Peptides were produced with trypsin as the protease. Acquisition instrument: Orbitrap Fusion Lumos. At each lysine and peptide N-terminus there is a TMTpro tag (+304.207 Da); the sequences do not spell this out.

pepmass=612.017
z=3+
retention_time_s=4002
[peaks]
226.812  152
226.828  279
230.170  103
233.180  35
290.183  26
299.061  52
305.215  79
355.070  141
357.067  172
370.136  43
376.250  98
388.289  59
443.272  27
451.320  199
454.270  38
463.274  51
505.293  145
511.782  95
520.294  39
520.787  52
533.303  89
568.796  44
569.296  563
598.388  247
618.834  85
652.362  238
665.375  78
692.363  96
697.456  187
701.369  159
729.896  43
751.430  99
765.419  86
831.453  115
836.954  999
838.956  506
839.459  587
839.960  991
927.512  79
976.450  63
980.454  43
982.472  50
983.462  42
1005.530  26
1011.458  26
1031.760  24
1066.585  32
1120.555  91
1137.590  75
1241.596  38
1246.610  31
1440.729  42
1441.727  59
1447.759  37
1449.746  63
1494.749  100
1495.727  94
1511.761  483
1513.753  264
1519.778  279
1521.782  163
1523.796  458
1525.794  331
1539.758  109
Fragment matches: 305.22 cleaved tag, 376.25 b1, 451.32 y1, 454.27 b5²⁺, 505.29 b2, 511.78 b6²⁺, 533.30 y6-H2O²⁺, 569.30 b7²⁺, 598.39 y2, 618.83 b8²⁺, 652.36 b3, 665.38 y8²⁺, 692.36 b9²⁺, 697.46 y3, 729.90 y9²⁺, 751.43 b4, 927.51 y5, 1005.53 b6-NH3, 1066.59 y6-NH3, 1120.56 b7-NH3, 1137.59 b7
Sequences that fit:
* AEFVRDDVFK [confident]
Modified residues: only the fixed ones; Chemical formula: C72[13C]14H134N16[15N]4O23; Share of listed intensity explained: 26%; Bonds covered: 9 of 9